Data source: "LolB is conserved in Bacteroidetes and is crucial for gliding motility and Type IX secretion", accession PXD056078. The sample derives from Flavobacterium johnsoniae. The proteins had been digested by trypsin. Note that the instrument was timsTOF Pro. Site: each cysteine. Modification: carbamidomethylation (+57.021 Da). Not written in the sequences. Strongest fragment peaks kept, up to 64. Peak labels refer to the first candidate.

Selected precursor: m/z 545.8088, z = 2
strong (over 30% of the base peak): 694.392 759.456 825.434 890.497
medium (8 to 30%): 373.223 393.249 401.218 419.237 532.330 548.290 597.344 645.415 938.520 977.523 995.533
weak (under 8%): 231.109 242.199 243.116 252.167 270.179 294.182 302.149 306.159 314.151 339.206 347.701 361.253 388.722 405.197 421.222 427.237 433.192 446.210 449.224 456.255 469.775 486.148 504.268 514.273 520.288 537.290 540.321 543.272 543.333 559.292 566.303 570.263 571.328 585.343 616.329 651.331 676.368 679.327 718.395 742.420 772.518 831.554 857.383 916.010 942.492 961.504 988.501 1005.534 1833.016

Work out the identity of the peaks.
306.159 (y2+); 314.151 (b3-H2O+); 419.237 (y3+); 446.210 (b4+); 532.330 (y4+); 537.290 (p-NH3++); 559.292 (b5+); 645.415 (y5+); 742.420 (y6-NH3+); 759.456 (y6+); 890.497 (y7+); 977.523 (y8+)

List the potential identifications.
{"LSMNLLLMR": 0.99}

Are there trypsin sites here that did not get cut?
The peptide contains none.

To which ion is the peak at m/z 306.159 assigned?
Assignment for m/z 306.159: y2+, i.e. the last 2 residues (MR), charge 1+.

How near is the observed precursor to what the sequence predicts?
By calculation the m/z is 545.8092, which means an error of -0.7 ppm.

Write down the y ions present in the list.
y2, y3, y4, y5, y6, y7 and y8.